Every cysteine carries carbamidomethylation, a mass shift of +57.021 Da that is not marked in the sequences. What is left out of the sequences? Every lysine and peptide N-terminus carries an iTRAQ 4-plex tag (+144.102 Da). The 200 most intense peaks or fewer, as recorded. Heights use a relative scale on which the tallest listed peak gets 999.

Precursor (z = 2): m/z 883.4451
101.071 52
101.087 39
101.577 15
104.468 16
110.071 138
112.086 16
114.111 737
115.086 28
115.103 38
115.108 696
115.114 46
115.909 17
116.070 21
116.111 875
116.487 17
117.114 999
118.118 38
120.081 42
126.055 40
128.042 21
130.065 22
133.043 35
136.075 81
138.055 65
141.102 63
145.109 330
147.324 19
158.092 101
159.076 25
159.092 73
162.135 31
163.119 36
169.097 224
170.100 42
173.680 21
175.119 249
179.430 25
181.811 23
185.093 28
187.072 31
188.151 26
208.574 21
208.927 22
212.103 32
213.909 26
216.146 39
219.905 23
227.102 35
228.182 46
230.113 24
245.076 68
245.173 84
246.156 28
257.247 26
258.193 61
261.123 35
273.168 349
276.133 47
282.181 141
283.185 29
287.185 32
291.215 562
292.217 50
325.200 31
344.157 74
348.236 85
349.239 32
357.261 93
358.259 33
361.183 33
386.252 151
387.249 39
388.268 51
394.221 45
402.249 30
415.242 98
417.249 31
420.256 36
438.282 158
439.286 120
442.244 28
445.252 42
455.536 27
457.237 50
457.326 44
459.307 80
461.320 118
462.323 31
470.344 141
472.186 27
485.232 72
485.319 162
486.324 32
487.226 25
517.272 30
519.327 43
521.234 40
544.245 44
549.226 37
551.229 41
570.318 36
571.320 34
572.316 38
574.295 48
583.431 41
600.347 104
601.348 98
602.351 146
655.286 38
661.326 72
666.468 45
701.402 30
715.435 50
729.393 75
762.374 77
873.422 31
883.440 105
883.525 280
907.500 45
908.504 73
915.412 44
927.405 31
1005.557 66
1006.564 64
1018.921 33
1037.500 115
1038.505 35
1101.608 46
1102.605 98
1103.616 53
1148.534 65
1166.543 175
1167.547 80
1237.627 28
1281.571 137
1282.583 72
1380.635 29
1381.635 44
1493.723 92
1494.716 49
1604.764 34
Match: QLVDEFQTSGGVGER - 99%
Molecular formula: C72[13C]3H120N21[15N]O27 | Bond coverage: 11 of 14
Interpreted peaks: y(1) = 175.12, y(3) = 361.18, y(5) = 517.27, y(6) = 574.30, y(7) = 661.33, y(8) = 762.37, y(10) = 1037.50, y(11) = 1166.54, y(12) = 1281.57, y(13) = 1380.64, y(14) = 1493.72, b(1) = 273.17, b(2) = 386.25, b(3) = 485.32, b(4) = 600.35, b(5) = 729.39, y(1)-NH3 = 158.09, y(3)-NH3 = 344.16, y(4)-H2O = 442.24, y(11)-H2O = 1148.53, a(1) = 245.17, a(2) = 358.26, a(3) = 457.33, prec²⁺ = 883.44, Q immonium = 101.07, R-NH3 immonium = 112.09, F immonium = 120.08, whole tag = 145.11, reporter ion = 114.11, reporter ion = 115.10, reporter ion = 115.11, reporter ion = 115.11, reporter ion = 116.11, reporter ion = 117.11, reporter ion 13C = 118.12, b(3) 13C = 486.32, y(10) 13C = 1038.51, y(11) 13C = 1167.55, y(12) 13C = 1282.58, y(13) 13C = 1381.64, y(14) 13C = 1494.72

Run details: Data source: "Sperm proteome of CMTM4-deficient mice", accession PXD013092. The origin of the sample is Mus musculus. Sample conditions: material: sperm; itraq mix: Cmtm4 knockout and wild type. The digestion used trypsin. Data acquired on Q Exactive.